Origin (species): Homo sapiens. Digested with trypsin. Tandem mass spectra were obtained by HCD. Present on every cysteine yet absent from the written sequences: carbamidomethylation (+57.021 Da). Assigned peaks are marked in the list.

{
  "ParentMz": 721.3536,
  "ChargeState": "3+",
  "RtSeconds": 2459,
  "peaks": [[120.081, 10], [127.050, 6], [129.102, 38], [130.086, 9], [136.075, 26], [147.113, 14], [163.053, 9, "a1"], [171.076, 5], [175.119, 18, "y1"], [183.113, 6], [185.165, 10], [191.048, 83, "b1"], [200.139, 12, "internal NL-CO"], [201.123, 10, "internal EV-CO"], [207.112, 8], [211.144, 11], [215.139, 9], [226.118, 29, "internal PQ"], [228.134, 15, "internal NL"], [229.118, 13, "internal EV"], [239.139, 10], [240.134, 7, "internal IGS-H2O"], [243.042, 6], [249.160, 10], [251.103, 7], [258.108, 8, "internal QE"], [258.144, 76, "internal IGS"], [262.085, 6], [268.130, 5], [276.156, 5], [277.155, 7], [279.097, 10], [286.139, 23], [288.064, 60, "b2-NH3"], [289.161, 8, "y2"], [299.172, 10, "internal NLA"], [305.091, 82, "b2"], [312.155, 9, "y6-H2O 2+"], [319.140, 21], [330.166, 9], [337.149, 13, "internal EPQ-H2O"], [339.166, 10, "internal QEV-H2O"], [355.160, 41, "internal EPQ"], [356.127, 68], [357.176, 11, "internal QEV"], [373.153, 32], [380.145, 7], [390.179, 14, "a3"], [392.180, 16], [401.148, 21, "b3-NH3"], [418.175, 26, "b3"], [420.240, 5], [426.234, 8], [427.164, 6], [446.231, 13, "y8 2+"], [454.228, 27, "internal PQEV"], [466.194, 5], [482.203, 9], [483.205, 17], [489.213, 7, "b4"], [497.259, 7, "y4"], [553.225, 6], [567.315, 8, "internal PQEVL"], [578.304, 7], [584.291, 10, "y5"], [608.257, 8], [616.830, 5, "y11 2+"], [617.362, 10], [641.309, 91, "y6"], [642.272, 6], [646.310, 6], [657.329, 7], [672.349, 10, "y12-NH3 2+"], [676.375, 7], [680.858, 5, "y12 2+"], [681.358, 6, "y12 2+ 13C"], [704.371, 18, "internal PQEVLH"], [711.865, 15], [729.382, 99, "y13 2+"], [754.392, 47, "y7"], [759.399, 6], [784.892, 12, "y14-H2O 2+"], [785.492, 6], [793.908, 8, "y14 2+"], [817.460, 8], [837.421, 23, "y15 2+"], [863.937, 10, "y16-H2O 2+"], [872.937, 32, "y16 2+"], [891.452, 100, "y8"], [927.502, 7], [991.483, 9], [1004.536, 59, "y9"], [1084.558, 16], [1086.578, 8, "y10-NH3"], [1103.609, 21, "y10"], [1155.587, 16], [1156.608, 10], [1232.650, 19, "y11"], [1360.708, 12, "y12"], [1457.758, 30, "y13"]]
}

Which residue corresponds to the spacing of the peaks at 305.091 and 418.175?
The interval measures 113.084 and matches leucine or isoleucine (L/I), residue mass 113.084.

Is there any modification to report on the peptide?
Yes, the peptide has carbamylation on the N-terminus and oxidation on M1.

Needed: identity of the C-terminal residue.
That is arginine (R).

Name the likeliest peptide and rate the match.
[Carbamyl]-M[Oxidation]NLASEPQEVLHIGSAHNR
Posterior probability: 0.99
Alternatives: n/a

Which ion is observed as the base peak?
m/z 891.452 represents y8, namely the last 8 residues (HIGSAHNR), charge 1+.

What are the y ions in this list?
y1, y2, y4, y5, y6, y7, y8, y9, y10, y11, y12, y13, y14, y15 and y16.

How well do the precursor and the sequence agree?
Calculated m/z 721.3518 implies an error of +2.6 ppm.

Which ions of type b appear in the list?
b1, b2, b3 and b4.